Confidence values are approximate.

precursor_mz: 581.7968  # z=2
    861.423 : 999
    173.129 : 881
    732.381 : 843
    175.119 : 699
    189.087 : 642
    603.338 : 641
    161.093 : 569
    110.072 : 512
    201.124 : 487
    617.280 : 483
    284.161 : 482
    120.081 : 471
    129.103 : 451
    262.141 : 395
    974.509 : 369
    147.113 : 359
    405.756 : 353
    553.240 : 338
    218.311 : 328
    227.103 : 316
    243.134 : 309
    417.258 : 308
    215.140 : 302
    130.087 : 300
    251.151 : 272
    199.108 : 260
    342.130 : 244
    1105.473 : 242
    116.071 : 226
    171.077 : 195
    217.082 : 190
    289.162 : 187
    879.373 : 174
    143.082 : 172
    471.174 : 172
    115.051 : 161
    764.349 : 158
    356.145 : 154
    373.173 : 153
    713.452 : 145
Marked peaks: [(175.119, "y1"), (417.258, "y2"), (603.338, "y3"), (732.381, "y4"), (861.423, "y5"), (974.509, "y6"), (189.087, "b2"), (171.077, "b2-H2O"), (284.161, "b3-H2O"), (161.093, "a2")]
Putative IDs:
1. TSLEEWK[GG]R: 99%
PTMs: a diglycine remnant of ubiquitin on K7
Molecular formula: C50H79N15O17
Mass error: +1.0 ppm
Intensity explained: 38%
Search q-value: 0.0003
From protein: TRPM8 channel-associated factor 2 (TCAF2, A6NFQ2)
Residues: 645-652
Species: Homo sapiens
Observed mass: 1161.579 Da
Residues the ladder does not order: T1-S2

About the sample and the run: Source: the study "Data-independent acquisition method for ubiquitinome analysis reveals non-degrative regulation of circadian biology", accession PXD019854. The sample material stems from Homo sapiens. Experimental condition: strain: U2OS; material: cells; treatment: MG132 (proteasome inhibitor); dose: 10 µM; time: 4 h; medium: DMEM with 10% fetal bovine serum; extract: diGly (K-ε-GG) antibody enrichment; fraction: pool P2. Protein cleavage by trypsin. Tandem mass spectra were obtained on Q Exactive by means of HCD fragmentation.